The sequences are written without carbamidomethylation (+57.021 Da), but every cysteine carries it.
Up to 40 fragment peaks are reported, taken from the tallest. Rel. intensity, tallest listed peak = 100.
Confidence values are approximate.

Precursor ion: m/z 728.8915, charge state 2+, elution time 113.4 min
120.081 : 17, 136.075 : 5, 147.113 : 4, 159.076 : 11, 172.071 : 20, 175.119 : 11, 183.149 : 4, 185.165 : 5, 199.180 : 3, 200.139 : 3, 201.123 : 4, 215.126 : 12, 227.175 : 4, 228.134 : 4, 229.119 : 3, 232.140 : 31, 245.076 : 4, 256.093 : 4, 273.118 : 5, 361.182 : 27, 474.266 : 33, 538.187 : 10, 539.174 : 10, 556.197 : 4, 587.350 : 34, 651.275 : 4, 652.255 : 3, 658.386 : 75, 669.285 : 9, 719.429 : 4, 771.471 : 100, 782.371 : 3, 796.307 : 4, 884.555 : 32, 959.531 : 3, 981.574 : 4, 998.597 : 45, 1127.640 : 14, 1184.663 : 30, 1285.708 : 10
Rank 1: GNTGENLLALLEGR
ID confidence: very strong
PTMs: none | Error: +0.2 ppm | Bond coverage: 12 of 13 | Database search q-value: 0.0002 | Measured neutral mass: 1455.768 Da | Order taken from the database: G1-N2
Assignments: 159.076: TG internal, 172.071: b2, 175.119: y1, 199.180: LL-CO internal, 200.139: NL-CO internal, 227.175: LL internal, 228.134: NL internal, 232.140: y2, 256.093: b3-NH3, 273.118: b3, 361.182: y3, 474.266: y4, 556.197: b6-NH3, 587.350: y5, 658.386: y6, 669.285: b7-NH3, 771.471: y7, 782.371: b8-NH3, 884.555: y8, 981.574: y9-NH3, 998.597: y9, 1127.640: y10, 1184.663: y11, 1285.708: y12

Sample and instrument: Protease for the digest: trypsin. Analysis was carried out on Q Exactive HF.